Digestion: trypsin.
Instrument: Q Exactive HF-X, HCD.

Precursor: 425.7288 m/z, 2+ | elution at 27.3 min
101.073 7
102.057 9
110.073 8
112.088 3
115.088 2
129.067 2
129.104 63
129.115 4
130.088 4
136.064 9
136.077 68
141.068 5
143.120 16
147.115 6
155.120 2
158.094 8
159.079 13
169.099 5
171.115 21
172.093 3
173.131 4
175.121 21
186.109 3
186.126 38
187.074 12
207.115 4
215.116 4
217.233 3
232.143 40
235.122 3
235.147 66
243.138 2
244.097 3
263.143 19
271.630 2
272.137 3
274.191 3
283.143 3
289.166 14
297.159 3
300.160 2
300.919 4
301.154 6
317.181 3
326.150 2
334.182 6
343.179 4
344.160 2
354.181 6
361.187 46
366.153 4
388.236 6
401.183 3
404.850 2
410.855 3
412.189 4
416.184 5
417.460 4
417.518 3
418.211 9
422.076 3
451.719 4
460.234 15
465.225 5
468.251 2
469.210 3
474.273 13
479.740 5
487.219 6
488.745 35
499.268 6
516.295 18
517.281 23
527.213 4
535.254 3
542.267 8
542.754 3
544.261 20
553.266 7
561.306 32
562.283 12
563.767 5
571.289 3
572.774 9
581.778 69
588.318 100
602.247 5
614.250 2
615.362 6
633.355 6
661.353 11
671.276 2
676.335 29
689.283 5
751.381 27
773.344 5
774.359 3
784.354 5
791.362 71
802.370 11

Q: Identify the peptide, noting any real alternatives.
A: VYAVENR (prob. 99%)

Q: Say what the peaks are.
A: [(588.318, "y5"), (136.077, "Y immonium"), (235.147, "a2"), (676.335, "b6"), (751.381, "y6"), (517.281, "y4"), (175.121, "y1"), (263.143, "b2"), (289.166, "y2"), (102.057, "E immonium"), (418.211, "y3"), (158.094, "y1-NH3"), (499.268, "y4-H2O"), (334.182, "b3"), (129.115, "R immonium"), (571.289, "y5-NH3"), (272.137, "y2-NH3"), (401.183, "y3-NH3"), (112.088, "R-NH3 immonium")]
Probable co-eluting peptide: LGEGKDDSIEGR [z=3] - b2 171.115, y2 232.143, b3 300.160, y3 361.187, y4 474.273, y5 561.306, y7 791.362, b8 802.370